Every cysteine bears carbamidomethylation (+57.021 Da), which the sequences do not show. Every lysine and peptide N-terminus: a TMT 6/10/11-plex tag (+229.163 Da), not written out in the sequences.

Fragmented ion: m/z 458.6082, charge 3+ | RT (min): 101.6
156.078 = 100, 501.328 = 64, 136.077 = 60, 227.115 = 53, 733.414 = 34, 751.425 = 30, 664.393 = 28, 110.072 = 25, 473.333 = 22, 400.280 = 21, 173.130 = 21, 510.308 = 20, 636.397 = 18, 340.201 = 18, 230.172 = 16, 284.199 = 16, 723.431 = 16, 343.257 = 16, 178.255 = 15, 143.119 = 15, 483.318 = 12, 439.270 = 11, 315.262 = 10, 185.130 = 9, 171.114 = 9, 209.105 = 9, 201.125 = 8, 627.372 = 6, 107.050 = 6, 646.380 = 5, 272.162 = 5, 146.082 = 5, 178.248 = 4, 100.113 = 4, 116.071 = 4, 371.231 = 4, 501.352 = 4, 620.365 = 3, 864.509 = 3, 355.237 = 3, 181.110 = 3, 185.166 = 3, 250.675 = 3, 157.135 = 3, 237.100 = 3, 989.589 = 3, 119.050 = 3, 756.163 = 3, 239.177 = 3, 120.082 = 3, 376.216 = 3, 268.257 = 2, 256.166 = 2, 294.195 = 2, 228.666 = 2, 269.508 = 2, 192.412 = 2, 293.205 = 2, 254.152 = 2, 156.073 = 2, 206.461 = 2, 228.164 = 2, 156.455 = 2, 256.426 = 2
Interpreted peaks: {"y1": 156.078, "y2": 227.115, "y3": 340.201, "y4": 439.270, "y5": 510.308, "b1": 343.257, "b2": 400.280, "b3": 501.328, "b4": 664.393, "b5": 751.425, "b6": 864.509, "y2-H2O": 209.105, "b3-H2O": 483.318, "b4-H2O": 646.380, "b5-H2O": 733.414, "a1": 315.262, "a3": 473.333, "a4": 636.397, "a5": 723.431, "int AV-CO": 143.119, "int LA-CO": 157.135, "int AV": 171.114, "int SL-CO": 173.130, "int LA": 185.130, "int SL": 201.125, "int SLA-H2O": 254.152, "int SLA": 272.162, "int LAV": 284.199, "int AVLA": 355.237, "int SLAV": 371.231, "imm(H)": 110.072, "imm(Y)": 136.077, "intact tag": 230.172}
Match: IGTYSLAVLAH, probability 99%
Molecular formula: C61[13C]4H105N14[15N]O17; Mass error: +8.0 ppm; Share of listed intensity explained: 87%; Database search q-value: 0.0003; From protein: Methylthioribose-1-phosphate isomerase (mtnA, B8FRM1); Species: Desulfitobacterium hafniense; Observed mass: 1372.803 Da; Stretches of unproven order: none

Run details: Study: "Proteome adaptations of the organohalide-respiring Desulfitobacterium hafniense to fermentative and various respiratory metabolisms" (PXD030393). Organism of origin: Desulfitobacterium hafniense DCB-2. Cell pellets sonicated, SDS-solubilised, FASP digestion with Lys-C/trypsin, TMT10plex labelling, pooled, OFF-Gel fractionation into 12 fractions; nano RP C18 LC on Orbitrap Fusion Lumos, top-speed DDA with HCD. Sample conditions: strain: DCB-2; material: cells; extract: OFF-Gel peptide fraction; fraction: 10. The digesting enzyme was trypsin. How were the spectra acquired? On Orbitrap Fusion Lumos, using HCD.